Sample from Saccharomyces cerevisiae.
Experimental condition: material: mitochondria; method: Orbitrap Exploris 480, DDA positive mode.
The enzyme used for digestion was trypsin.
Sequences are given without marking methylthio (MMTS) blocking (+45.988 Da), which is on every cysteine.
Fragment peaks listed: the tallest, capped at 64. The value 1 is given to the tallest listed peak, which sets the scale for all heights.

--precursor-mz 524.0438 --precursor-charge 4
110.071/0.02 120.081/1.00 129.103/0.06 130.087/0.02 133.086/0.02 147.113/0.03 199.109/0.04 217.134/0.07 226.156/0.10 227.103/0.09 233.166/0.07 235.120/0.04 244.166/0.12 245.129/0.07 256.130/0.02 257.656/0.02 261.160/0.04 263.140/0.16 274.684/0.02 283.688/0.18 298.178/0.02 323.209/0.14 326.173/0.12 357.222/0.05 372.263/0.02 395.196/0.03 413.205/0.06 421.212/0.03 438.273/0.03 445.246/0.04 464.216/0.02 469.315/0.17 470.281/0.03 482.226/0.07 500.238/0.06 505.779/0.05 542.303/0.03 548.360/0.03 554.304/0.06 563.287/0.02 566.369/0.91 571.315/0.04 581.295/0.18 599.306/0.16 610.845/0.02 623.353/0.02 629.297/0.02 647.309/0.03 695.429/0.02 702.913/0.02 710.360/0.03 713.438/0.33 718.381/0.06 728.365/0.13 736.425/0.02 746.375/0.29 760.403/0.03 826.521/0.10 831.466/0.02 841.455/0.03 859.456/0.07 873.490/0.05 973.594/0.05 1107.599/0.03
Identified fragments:
110.071: immonium H
120.081: immonium F
129.103: y1-H2O
130.087: y1-NH3
147.113: y1
217.134: a2
245.129: b2
298.178: int. LSP
445.246: b4
505.779: y8^2+
542.303: b5
554.304: y9^2+
610.845: b11^2+
702.913: y12^2+
736.425: y6
760.403: b7
873.490: b8
1107.599: y9
Peptide call: PFLSPFAILPHHLEISFK (98%)
PTMs: none | Elemental formula: C104H153N23O23 | Calculated monoisotopic mass: 2092.1510 Da | Explained intensity: 28% | Cleavages seen: 11 of 17 | Neutral mass: 2092.146 Da